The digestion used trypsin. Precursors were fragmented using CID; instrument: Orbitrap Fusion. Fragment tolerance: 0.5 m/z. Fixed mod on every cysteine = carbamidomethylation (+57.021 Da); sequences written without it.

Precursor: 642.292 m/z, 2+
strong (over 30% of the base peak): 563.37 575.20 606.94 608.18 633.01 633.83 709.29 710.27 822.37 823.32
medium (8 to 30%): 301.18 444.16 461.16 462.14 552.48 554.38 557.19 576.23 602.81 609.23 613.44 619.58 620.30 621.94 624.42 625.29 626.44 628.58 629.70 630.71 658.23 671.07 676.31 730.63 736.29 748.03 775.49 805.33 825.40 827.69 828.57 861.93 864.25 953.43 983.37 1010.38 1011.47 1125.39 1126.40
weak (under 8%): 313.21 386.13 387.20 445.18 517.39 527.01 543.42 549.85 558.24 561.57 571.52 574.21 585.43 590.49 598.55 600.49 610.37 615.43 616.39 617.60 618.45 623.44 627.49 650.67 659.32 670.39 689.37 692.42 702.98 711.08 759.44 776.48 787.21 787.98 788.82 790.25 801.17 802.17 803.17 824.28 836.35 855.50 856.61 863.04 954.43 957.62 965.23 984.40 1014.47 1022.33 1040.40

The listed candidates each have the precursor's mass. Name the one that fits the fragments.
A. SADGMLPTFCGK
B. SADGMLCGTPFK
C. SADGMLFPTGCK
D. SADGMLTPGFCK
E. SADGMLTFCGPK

Final answer: E, SADGMLTFCGPK. Matching the b and y ions to the spectrum gives 9 for A, 9 for B, 9 for C, 11 for D and 15 for E.

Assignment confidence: 99%
Assigned peaks: y6 (709.29) | y7 (822.37) | parent-H2O++ (633.01) | y5 (608.18) | y6 iso1 (710.27) | y10++ (563.37) | b6 (575.20) | b5 (462.14) | y4-NH3 or b5-H2O (444.16) | b6-H2O (557.19) | y5 iso1 (609.23) | y4 (461.16) | b7 (676.31) | b9 (983.37) | y10 (1125.39) | y9 (1010.38) | b7-H2O (658.23) | y3 (301.18) | y9 iso1 (1011.47) | y10 iso1 (1126.40) | b8-H2O or y7-NH3 (805.33) | b6 iso1 (576.23) | y8 (953.43) | b9 iso1 (984.40) | b6-H2O iso1 (558.24) | b10-H2O (1022.33) | b10 (1040.40) | b7-H2O iso1 (659.32)